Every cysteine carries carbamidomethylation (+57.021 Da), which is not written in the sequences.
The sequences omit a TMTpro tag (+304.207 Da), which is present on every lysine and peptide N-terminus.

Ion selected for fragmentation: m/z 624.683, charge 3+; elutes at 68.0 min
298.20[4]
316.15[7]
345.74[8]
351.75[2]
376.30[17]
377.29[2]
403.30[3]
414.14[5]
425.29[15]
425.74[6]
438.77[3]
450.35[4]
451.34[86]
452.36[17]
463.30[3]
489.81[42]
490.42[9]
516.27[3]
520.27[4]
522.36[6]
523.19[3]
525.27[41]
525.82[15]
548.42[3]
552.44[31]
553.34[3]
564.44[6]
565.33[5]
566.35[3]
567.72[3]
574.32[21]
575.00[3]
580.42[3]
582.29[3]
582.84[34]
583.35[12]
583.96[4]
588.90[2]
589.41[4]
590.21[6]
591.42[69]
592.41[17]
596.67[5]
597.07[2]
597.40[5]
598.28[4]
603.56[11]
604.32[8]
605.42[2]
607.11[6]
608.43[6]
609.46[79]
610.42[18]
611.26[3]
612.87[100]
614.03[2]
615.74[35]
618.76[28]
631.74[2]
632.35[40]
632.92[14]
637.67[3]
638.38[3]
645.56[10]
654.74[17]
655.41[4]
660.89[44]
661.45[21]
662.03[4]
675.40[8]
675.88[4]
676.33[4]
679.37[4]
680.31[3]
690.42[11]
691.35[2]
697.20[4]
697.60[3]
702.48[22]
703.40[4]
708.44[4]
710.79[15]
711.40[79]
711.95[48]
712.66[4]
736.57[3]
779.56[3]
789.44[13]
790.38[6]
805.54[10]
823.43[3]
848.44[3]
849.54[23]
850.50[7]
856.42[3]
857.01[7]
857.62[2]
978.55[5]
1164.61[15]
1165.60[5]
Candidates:
1. APTAGFEADVGTK (confidence 99%)
Calculated monoisotopic mass: 1871.0286 Da | Bonds covered: 11 of 12 | Protein: CMP-N-acetylneuraminate-beta-galactosamide-alpha-2,3-sialyltransferase 1 (ST3GAL1, Q11201) | Taxon: Homo sapiens | Precursor neutral mass: 1871.027 Da
Matched peaks: 376.30 -> b1, 377.29 -> b1 M+1, 425.29 -> b6++, 451.34 -> y1, 452.36 -> y1 M+1, 489.81 -> b7++, 525.27 -> b8++, 552.44 -> y2, 553.34 -> y2 M+1, 574.32 -> b3, 582.84 -> b9++, 591.42 -> y3-H2O, 609.46 -> y3, 610.42 -> y3 M+1, 618.76 -> p-H2O+++, 632.35 -> b10++, 645.56 -> b4, 660.89 -> b11++, 690.42 -> y4-H2O, 691.35 -> y4-H2O M+1, 702.48 -> b5, 703.40 -> b5 M+1, 708.44 -> y4, 711.40 -> b12++, 805.54 -> y5-H2O, 849.54 -> b6, 850.50 -> b6 M+1, 978.55 -> b7, 1164.61 -> b9, 1165.60 -> b9 M+1

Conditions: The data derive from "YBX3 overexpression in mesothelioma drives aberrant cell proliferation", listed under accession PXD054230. The sample under study is from Homo sapiens. Conditions of this sample: material: cultured cells; extract: OOPS interface (RNA-bound proteins); mixed conditions: mesothelioma patient-derived cell lines 7T, 8T, 13T and healthy primary control cells. The proteins were cleaved with trypsin. These are CID spectra acquired on Orbitrap Fusion Lumos. Expect fragment mass errors of up to 0.5 m/z.